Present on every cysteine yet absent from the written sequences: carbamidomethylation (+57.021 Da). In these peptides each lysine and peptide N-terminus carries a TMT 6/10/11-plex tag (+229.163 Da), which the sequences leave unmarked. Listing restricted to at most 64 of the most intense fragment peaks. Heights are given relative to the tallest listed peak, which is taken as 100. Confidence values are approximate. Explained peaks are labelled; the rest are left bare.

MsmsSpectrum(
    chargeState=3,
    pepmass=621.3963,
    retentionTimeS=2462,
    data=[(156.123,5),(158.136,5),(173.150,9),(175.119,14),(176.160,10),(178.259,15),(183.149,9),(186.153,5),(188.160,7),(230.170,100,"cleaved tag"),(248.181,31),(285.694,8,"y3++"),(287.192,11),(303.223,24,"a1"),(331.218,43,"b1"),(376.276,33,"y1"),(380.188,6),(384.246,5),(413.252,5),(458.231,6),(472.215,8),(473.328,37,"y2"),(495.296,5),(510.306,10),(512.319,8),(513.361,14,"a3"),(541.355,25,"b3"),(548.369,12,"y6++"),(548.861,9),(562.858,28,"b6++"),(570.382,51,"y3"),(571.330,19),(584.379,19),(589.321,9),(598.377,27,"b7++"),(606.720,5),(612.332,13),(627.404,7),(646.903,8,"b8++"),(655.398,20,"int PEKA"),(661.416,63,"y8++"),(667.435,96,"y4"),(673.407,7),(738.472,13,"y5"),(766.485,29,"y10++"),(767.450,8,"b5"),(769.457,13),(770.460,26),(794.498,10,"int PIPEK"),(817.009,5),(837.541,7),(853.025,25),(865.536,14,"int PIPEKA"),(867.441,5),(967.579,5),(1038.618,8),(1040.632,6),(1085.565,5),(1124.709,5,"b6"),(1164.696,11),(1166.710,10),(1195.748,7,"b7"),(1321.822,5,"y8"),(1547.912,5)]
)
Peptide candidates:
#1 TPIPEKAPPPK 99%
Chemical formula: C79[13C]12H151N16[15N]3O21; Share of listed intensity explained: 64%; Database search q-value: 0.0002

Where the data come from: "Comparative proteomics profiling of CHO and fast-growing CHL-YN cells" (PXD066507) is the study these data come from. This sample is of Cricetulus griseus origin. Conditions of this sample: tmt channels: CHO-K1-IgG cells, CHL-YN-IgG cells, lung tissue (triplicates); fraction: 12. For digestion, trypsin was used. How were the spectra acquired? On Orbitrap Fusion Lumos, using HCD.